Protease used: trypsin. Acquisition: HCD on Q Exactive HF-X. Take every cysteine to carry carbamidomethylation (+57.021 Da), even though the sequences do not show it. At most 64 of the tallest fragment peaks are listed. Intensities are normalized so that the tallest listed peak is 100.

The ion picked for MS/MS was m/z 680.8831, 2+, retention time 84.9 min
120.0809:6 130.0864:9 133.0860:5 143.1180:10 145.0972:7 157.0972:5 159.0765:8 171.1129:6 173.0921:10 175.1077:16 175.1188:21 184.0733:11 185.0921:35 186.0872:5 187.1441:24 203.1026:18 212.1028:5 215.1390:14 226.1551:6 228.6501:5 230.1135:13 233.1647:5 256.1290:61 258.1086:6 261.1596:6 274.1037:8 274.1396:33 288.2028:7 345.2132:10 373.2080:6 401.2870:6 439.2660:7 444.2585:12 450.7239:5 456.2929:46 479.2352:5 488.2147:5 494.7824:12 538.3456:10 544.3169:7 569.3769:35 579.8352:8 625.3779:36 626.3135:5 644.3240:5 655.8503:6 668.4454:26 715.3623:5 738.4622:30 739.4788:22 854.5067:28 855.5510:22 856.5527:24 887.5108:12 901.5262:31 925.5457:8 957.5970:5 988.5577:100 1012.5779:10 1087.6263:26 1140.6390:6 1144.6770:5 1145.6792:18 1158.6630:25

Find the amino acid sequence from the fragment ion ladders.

The neutral mass calculated from the precursor m/z 680.8831 and charge 2+ is 1359.752 Da.

y series, reading in from the C-terminus, initial value water plus a proton (19.018):
y1 175.1188: +156.1010 = R
y2 288.2028: +113.0840 = L/I
y3 401.2870: +113.0842 = L/I
y4 538.3456: +137.0586 = H
y5 625.3779: +87.0323 = S
y6 738.4622: +113.0843 = L/I
y7 901.5262: +163.0640 = Y
y8 988.5577: +87.0315 = S
y9 1087.6263: +99.0686 = V
y10 1158.6630: +71.0367 = A
What is left from the last y ion to MH+: 202.10 = possibly A + M, or T + T

b-ion series, N-terminus onward, starting at 1.007 (a proton):
b2 203.1026: +202.0953 = possibly A + M, or T + T
b3 274.1396: +71.0370 = A
b4 373.2080: +99.0684 = V

Result: [202.0953 Da]AVSYLSHLLR, incomplete where a mass is shown. L = Leu or Ile.

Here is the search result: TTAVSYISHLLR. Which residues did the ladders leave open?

The gap of 202.0953 is TT, calculated 202.095.
The peptide's calculated mass is 1359.751 Da.

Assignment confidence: 99%
Interpreted peaks: 143.1180 int AV-CO, 145.0972 int TA-CO, 171.1129 int AV, 173.0921 int TA, 175.1077 a2, 175.1188 y1, 185.0921 b2-H2O, 203.1026 b2, 256.1290 b3-H2O, 274.1396 b3, 288.2028 y2, 345.2132 a4, 373.2080 b4, 401.2870 y3, 494.7824 y8^2, 538.3456 y4, 544.3169 y9^2, 579.8352 y10^2, 625.3779 y5, 738.4622 y6, 901.5262 y7, 988.5577 y8, 1087.6263 y9, 1158.6630 y10